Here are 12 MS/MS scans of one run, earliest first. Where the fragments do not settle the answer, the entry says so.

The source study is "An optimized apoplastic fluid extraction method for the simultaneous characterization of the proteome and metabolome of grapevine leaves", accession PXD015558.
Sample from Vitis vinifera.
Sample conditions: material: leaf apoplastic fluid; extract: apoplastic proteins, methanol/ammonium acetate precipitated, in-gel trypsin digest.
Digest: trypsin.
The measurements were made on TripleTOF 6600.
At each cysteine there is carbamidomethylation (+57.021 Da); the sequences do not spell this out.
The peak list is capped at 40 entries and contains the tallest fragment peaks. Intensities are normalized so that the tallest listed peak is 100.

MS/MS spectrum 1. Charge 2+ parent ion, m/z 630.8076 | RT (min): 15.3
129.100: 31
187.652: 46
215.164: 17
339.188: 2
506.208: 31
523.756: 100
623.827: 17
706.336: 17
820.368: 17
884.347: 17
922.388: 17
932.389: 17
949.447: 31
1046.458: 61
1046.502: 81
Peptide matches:
1. TLPENTTNENK - high
Mass error: +1.0 ppm; Matched intensity: 55%
Assignments: y1-18 (129.100); y9(2+) (523.756); y6 (706.336); y7 (820.368); y8-17 (932.389); y8 (949.447); y9 (1046.458)

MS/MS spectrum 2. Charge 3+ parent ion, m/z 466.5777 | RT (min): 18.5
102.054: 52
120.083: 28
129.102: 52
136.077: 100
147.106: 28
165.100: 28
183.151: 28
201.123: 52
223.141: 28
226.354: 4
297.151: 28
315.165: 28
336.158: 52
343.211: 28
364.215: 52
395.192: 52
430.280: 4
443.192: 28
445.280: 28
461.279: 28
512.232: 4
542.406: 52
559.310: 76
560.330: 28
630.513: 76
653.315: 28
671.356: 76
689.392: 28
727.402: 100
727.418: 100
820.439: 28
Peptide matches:
1. KHEFEPANLNAK - high
Mass error: +1.0 ppm; Matched intensity: 47%
Assignments: imm E (102.054); imm F (120.083); y1-18 (129.102); y2-17 (201.123); y4(2+) (223.141); y3-17 (315.165); b5(2+) (336.158); y7(2+) (364.215); b3 (395.192); y4 (445.280); y5 (559.310); b5-18 (653.315); y7 (727.402)

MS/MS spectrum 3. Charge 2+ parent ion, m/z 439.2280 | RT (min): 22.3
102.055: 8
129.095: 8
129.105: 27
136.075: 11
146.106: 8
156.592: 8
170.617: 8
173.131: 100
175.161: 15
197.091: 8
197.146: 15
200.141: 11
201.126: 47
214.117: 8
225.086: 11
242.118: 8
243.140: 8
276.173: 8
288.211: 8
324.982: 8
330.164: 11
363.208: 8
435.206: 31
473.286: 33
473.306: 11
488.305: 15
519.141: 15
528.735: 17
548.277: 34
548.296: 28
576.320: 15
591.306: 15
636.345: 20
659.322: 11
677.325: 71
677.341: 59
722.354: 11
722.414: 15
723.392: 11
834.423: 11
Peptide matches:
1. SLELGCAK - high
Mass error: +4.5 ppm; Matched intensity: 42%
Assignments: imm E (102.055); a2 (173.131); y2-18 (200.141); b2 (201.126); b3 (330.164); y4 (435.206); y5 (548.277); y6-18 (659.322); y6 (677.325)

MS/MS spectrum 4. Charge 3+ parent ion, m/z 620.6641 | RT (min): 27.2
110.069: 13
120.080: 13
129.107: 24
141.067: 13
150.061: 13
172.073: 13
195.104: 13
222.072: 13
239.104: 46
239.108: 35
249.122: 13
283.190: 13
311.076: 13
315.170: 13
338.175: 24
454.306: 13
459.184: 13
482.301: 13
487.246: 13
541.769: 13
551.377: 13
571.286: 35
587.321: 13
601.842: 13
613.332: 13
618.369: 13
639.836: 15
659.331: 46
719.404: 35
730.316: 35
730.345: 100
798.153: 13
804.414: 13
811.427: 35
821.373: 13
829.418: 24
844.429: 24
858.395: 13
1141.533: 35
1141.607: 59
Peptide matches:
1. THVGKPVPTNVAYFSSR - high
Mass error: +0.8 ppm; Matched intensity: 44%
Assignments: imm H (110.069); imm F (120.080); b2 (239.108); b3 (338.175); y10(2+) (571.286); y5 (659.331); b7 (719.404); y6 (730.345); y15(2+) (811.427); y7 (829.418); y10 (1141.533)

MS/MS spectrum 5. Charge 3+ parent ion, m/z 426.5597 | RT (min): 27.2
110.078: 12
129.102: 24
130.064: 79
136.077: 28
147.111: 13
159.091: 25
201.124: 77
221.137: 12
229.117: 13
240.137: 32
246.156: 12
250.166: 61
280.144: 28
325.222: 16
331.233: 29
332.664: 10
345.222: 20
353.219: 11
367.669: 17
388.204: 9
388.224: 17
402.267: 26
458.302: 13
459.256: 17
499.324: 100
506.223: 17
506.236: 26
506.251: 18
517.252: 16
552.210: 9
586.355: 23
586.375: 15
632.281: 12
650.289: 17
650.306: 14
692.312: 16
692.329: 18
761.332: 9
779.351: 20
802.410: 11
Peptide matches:
1. AAHPEWSPAAIK - very high
Mass error: +0.7 ppm; Matched intensity: 47%
Assignments: y1-18 (129.102); y1 (147.111); imm W (159.091); int PAA (240.137); y5(2+) (250.166); b3 (280.144); y3 (331.233); int PAAI (353.219); y4 (402.267); y5 (499.324); b5 (506.236); y6 (586.355); b6 (692.312); b7-18 (761.332); b7 (779.351)

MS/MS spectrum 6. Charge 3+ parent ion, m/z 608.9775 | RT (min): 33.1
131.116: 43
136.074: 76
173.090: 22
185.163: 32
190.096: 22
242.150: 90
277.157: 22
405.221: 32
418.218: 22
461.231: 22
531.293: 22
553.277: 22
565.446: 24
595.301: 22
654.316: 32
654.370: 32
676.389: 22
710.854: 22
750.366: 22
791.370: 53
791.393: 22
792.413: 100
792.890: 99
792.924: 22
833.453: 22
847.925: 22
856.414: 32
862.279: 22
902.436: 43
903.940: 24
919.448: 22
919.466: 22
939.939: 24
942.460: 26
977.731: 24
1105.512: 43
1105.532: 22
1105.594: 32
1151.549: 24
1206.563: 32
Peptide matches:
1. IQYLTTWQDGEKNTK - very high
Mass error: +2.9 ppm; Matched intensity: 51%
Assignments: imm Y (136.074); y3-17(2+) (173.090); b2 (242.150); int YL (277.157); b3 (405.221); y9(2+) (553.277); y10-17(2+) (595.301); y11(2+) (654.316); y6 (676.389); y12(2+) (710.854); y7 (791.393); y13(2+) (792.413); y13(2+) isotope (792.924); y14-17(2+) (847.925); y14(2+) (856.414); y8-17 (902.436); y8 (919.448); y9 (1105.532); b10 (1206.563)

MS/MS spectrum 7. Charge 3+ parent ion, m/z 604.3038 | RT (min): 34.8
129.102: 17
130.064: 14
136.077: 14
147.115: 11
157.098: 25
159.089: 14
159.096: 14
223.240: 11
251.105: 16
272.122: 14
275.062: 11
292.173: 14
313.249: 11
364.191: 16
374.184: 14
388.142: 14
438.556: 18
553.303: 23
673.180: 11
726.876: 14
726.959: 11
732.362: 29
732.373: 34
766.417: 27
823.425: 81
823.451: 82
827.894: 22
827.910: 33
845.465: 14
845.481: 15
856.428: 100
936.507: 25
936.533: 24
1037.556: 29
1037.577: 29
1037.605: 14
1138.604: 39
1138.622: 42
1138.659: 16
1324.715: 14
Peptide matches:
1. VGDSAGWTTIGNVDYKK - very high
Mass error: -0.1 ppm; Matched intensity: 48%
Assignments: a2 (129.102); imm Y (136.077); y1 (147.115); b2 (157.098); b3 (272.122); y4 (553.303); y13(2+) (726.876); y6 (766.417); y7 (823.425); y15(2+) (827.910); y16(2+) (856.428); y8 (936.507); y9 (1037.556); y10 (1138.604); y11 (1324.715)

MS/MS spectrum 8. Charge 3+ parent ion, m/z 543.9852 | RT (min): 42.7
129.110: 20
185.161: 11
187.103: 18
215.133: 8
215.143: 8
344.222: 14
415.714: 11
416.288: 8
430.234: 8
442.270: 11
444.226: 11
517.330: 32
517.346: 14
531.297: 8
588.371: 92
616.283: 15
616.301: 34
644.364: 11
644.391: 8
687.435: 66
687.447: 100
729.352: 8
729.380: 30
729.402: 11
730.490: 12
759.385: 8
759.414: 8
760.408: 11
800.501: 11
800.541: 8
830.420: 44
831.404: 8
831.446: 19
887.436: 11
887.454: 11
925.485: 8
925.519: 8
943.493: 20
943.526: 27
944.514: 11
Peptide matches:
1. TIKETADALVATGLVK - very high
Mass error: -0.7 ppm; Matched intensity: 45%
Assignments: b2 (215.143); y7(2+) (344.222); b8(2+) (415.714); y4 (416.288); int KETA (430.234); y5 (517.330); y6 (588.371); b6 (644.364); y7 (687.435); b7 (759.385); y8 (800.541); b8 (830.420); b9-18 (925.485); b9 (943.526); b9 isotope (944.514)

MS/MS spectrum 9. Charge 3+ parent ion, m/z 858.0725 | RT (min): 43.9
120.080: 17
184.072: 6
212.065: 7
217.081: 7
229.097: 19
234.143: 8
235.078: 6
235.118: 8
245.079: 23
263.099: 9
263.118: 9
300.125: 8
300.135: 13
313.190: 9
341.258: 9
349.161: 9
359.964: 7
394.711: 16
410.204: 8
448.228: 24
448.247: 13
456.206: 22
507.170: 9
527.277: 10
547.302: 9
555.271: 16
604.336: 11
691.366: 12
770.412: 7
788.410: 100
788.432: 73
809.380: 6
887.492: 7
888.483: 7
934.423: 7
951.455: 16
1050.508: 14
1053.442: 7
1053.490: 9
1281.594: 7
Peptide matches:
1. NNAGFPHNVVFDEDEVPSGVDVSK - high
Mass error: +3.1 ppm; Matched intensity: 66%
Assignments: imm F (120.080); b2-17 (212.065); int DE-28 (217.081); b2 (229.097); y2 (234.143); int PH (235.118); int DE (245.079); b3 (300.135); int NVV (313.190); int PHN (349.161); y8(2+) (394.711); int PHNV (448.228); y4 (448.247); int PSGVD (456.206); int FDED (507.170); y5 (547.302); y6 (604.336); y7 (691.366); y8-18 (770.412); y8 (788.410); y9 (887.492); b9-17 (934.423); b9 (951.455); b10 (1050.508)

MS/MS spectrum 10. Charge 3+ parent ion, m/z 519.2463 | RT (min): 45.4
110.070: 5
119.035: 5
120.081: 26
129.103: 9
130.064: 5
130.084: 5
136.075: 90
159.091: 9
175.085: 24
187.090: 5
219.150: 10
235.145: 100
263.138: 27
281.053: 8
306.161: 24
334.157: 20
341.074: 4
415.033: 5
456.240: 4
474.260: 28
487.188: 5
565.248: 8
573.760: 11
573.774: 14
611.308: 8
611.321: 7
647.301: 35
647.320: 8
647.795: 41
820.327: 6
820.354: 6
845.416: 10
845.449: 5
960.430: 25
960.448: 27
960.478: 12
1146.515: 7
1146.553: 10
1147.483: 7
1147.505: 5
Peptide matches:
1. YVFWDSFHPTEK - very high
Mass error: +1.8 ppm; Matched intensity: 76%
Assignments: imm H (110.070); imm F (120.081); y1-18 (129.103); y2-17(2+) (130.064); y1-17 (130.084); imm Y (136.075); imm W (159.091); a2 (235.145); b2 (263.138); y5(2+) (306.161); int FW (334.157); y4-18 (456.240); y4 (474.260); int DSFH (487.188); y9-17(2+) (565.248); y9(2+) (573.760); y5 (611.321); y10(2+) (647.301); y10(2+) isotope (647.795); y7 (845.416); y8 (960.448); y9 (1146.515); y9 isotope (1147.505)

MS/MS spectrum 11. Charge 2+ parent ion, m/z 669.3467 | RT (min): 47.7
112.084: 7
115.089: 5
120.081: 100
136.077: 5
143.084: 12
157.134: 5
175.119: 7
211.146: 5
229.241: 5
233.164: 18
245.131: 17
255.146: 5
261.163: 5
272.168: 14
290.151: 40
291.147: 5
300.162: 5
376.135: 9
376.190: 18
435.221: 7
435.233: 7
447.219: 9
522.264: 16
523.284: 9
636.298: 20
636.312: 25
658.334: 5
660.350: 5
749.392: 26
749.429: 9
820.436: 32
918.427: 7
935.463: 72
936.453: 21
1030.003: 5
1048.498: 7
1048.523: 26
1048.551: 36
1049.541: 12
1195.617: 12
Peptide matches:
1. AAFLDALNSYPR - very high
Mass error: +1.0 ppm; Matched intensity: 80%
Assignments: imm R-17 (112.084); a2 (115.089); imm F (120.081); imm Y (136.077); b2 (143.084); y1 (175.119); int FL-28 (233.164); y2-17 (255.146); int FL (261.163); y2 (272.168); b3 (290.151); int LDA (300.162); int FLD (376.190); y3 (435.233); int AFLD (447.219); y4 (522.264); y5 (636.312); precursor-18(2+) (660.350); y6 (749.392); y7 (820.436); y8-17 (918.427); y8 (935.463); y8 isotope (936.453); b10-18 (1048.498); y9 (1048.551); y9 isotope (1049.541); y10 (1195.617)

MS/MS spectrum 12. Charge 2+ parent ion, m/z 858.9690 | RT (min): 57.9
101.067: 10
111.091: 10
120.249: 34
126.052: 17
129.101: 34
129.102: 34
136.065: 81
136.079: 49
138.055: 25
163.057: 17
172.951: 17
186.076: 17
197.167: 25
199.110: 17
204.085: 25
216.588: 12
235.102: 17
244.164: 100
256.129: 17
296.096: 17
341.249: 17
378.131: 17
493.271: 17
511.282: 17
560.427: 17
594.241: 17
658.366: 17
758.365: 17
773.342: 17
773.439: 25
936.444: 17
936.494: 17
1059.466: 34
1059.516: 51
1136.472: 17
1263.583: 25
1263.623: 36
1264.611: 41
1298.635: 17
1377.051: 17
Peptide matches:
1. KIVLGFPFYGYAWR - low
Assignments: b3 (341.249); y8 (1059.516); y10 (1263.583)